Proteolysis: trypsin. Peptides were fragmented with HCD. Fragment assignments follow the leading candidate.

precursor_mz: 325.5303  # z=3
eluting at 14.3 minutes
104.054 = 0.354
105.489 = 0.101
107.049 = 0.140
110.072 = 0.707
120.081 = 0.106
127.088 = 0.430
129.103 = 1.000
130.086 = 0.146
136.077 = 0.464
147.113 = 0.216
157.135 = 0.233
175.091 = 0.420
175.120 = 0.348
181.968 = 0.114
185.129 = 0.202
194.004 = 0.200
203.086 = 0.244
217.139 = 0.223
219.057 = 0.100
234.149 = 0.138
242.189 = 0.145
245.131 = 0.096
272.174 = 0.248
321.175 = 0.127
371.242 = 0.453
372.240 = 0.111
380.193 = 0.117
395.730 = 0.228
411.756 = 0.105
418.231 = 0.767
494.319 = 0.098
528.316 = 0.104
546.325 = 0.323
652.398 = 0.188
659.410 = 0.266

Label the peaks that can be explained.
147.113 y1
234.149 y2
321.175 y3
418.231 y4
546.325 y5
659.410 y6
395.730 y7++
185.129 b2
129.103 y1-H2O
130.086 y1-NH3
528.316 y5-H2O
157.135 a2
104.054 M immonium

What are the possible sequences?
LAMLKPSSK 0.99